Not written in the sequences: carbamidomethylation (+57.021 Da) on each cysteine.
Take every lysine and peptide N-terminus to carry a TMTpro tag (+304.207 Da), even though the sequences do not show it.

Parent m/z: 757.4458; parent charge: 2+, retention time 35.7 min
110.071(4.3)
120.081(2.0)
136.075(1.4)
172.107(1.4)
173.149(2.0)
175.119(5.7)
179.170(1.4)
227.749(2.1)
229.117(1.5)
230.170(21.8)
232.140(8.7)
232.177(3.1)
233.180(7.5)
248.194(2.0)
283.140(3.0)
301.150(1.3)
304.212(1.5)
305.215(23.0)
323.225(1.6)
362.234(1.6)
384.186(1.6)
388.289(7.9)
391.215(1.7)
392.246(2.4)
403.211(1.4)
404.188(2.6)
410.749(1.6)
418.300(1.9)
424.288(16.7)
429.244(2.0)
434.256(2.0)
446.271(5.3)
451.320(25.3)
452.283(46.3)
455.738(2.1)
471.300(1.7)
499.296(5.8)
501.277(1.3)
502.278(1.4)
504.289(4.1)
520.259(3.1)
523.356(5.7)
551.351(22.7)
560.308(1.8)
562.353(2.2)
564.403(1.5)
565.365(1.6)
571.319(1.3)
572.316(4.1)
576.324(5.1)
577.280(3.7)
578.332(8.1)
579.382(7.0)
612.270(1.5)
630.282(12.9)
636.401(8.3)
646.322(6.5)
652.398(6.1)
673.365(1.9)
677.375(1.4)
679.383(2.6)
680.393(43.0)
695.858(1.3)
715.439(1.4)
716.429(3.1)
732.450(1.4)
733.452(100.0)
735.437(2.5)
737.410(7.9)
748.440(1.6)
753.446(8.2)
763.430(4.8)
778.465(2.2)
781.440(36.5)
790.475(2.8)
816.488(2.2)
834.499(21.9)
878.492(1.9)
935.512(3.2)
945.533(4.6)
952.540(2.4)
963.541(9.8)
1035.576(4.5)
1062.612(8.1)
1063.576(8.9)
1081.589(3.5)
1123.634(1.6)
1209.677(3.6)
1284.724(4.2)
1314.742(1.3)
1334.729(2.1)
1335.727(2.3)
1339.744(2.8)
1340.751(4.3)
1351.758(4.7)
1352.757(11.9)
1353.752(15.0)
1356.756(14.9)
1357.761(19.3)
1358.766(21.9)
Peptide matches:
1. FVETPGQK [0.99]
Molecular formula: C57[13C]14H114N12[15N]4O19 | Theoretical neutral mass: 1512.8797 Da | Precursor mass error: -1.8 ppm | Explained intensity: 59% | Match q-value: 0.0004 | From protein: Lupus La protein (SSB, P05455) | Residues: 167-174 | Order taken from the database: none
Assigned peaks: 733.452 (y4), 452.283 (b1), 680.393 (b3), 781.440 (b4), 451.320 (y1), 305.215 (intact tag), 551.351 (b2), 834.499 (y5), 424.288 (a1), 963.541 (y6), 1063.576 (b7), 636.401 (y3), 753.446 (a4), 1062.612 (y7), 579.382 (y2), 652.398 (a3), 523.356 (a2), 763.430 (b4-H2O), 945.533 (y6-H2O), 1035.576 (a7), 935.512 (b6), 716.429 (y4-NH3), 283.140 (internal PGQ), 816.488 (y5-H2O), 562.353 (y2-NH3), 120.081 (imm F), 878.492 (b5), 748.440 (p-H2O^2), 384.186 (internal TPGQ), 229.117 (internal VE), 715.439 (y4-H2O)

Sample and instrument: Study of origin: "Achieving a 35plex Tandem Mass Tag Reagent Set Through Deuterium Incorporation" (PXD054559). The sample was prepared from Homo sapiens. Conditions of this sample: material: cells. Digestion protease: trypsin. Acquired with HCD fragmentation.